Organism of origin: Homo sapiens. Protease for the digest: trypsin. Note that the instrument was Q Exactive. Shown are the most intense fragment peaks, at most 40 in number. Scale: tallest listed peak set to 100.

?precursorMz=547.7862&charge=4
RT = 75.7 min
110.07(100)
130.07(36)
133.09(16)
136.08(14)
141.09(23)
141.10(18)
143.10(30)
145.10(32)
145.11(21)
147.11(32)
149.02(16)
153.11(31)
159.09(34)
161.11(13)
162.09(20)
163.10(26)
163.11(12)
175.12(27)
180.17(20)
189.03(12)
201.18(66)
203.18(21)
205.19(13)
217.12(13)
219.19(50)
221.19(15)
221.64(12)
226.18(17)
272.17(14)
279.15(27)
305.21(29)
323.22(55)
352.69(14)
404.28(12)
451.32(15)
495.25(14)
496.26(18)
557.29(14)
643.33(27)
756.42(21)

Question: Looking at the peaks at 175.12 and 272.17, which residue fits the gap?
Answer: Gap: 97.05 | Match: proline (P) | Residue mass: 97.05

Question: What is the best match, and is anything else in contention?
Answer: [iTRAQ8plex]-HDFLGDSWGILFSHPR, probability 99%

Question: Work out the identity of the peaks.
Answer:
110.07: imm. H
159.09: imm. W
305.21: cleaved tag
175.12: y1
643.33: y5
279.15: b2^2+
756.42: y6
496.26: y4
495.25: b6^2+
557.29: b2
352.69: b3^2+
272.17: y2
221.64: b1^2+

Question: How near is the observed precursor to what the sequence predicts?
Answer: Error -0.5 ppm vs. calculated m/z 547.7865.

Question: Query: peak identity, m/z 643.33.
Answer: m/z 643.33 is y5: the last 5 residues (FSHPR), charge 1+.

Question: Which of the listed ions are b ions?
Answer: b1, b2, b3 and b6.